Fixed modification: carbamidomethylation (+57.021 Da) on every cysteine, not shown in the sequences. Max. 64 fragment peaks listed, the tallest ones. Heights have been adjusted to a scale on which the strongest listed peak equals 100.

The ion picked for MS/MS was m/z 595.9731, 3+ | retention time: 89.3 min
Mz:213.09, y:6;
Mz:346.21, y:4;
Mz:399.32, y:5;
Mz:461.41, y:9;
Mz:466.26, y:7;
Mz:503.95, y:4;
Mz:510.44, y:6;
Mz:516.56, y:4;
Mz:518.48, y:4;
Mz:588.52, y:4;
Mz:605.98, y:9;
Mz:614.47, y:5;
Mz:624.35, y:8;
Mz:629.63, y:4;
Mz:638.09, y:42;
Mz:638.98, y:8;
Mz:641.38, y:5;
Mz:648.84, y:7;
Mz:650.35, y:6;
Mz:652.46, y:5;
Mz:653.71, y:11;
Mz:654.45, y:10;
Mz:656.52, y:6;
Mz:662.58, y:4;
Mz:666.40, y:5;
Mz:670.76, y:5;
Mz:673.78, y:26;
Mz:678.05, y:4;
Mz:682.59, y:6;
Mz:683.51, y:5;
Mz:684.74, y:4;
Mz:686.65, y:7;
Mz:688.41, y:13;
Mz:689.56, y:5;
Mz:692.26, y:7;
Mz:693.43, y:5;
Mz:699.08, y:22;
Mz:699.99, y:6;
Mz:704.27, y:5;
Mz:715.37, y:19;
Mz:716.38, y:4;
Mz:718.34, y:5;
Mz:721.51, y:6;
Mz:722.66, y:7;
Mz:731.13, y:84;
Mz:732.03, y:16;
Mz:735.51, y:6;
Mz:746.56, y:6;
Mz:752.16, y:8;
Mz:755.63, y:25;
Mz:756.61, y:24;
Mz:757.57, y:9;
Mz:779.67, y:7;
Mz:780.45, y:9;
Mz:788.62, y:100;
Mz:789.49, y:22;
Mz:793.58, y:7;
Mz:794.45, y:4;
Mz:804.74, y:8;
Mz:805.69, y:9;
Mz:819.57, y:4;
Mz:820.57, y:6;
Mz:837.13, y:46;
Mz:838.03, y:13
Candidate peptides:
  LPDWVRPAVQESM(+15.99)NK (90%)
Mods: oxidation on M13
Calculated monoisotopic mass: 1784.8880 Da
Cleavages seen: 7 of 14
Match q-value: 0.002
Protein match: Pyruvate, phosphate dikinase (B9G79_12955, A0A1Z3NAB0)
Residues: 77-91
Taxon: Bdellovibrio bacteriovorus
Order taken from the database: V5-R6, P7-V9, E11-K15
Fragment matches:
  624.35 y5
  752.16 y6
  510.44 y9 2+
  638.09 y11 2+
  731.13 y12 2+
  788.62 y13 2+
  837.13 y14 2+

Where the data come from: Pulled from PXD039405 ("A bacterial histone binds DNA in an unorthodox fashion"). Experimental condition: organism: Bdellovibrio bacteriovorus; material: cells; extract: sucrose gradient top fraction (soluble cytosolic proteins); method: LTQ Orbitrap Velos, CID, 120 min stepped gradient. Protein digestion was performed with trypsin. Acquired with CID fragmentation. Fragment masses are of low resolution, good to about 0.5 m/z.